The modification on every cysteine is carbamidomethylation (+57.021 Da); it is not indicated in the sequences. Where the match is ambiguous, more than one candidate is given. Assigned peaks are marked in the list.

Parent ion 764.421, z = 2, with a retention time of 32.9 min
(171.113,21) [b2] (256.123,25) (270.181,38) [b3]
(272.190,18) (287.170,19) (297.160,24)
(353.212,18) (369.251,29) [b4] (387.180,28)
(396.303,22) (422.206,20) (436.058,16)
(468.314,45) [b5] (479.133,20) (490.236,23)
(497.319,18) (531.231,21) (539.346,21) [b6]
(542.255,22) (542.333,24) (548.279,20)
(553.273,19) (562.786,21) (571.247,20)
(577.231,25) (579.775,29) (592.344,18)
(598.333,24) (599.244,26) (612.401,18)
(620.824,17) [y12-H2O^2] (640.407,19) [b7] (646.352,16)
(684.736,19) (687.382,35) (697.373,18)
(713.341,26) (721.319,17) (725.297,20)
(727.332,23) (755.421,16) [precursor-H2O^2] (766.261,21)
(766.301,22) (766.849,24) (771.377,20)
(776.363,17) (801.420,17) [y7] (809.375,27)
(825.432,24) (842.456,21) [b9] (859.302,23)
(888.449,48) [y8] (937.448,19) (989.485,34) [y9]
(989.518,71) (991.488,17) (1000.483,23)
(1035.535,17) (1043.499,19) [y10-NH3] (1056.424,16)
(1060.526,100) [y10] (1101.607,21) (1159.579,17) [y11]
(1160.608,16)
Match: AVVVVATSDEPALTR
P(correct): 0.99
Close rivals: n/a
Elemental formula: C66H114N18O23 | Explained intensity: 30% | Protein's organism: Caulobacter vibrioides | Neutral mass: 1526.827 Da

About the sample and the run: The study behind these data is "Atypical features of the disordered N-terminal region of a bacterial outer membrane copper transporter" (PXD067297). Species of origin: Caulobacter vibrioides NA1000. Conditions of this sample: strain: NA1000; medium: PYE. Digest: trypsin. Measured on timsTOF Pro.